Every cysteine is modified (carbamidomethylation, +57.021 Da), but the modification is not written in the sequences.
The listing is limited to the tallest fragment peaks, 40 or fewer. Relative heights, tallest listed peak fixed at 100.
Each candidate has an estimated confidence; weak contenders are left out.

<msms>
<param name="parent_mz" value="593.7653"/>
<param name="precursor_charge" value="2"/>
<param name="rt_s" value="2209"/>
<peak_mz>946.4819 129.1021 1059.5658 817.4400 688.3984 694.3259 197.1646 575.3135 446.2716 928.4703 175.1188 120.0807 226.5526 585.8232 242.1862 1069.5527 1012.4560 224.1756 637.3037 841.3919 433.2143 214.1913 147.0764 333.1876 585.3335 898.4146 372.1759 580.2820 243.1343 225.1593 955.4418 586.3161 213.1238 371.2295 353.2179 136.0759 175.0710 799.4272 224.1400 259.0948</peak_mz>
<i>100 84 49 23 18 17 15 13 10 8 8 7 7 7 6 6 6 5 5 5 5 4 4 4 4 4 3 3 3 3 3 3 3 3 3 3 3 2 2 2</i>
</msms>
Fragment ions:
433.2143 y5
580.2820 y6 +F
637.3037 y7 +G
694.3259 y8 +G
841.3919 y9 +F
898.4146 y10 +G
955.4418 y11 +G
1012.4560 y12 +G
175.0710 b2 +SS
147.0764 a2
120.0807 imm(F)
Match: SSGGGFGGFGGGRS - 0.90
Molecular formula: C49H71N17O18 | Theoretical neutral mass: 1185.5163 Da | Matched intensity: 13% | Backbone bonds with an ion: 8 of 13 | Species: Fervidobacterium pennivorans | Precursor neutral mass: 1185.516 Da | Peptide ends: one end was not made by the enzyme | Stretches of unproven order: G10-S14

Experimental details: Sample origin: Fervidobacterium pennivorans DSM 9078. Recorded for this sample: strain: DSM 9078; genome: CP003260. The protease here was trypsin. What were the spectra measured on? Orbitrap Exploris 480.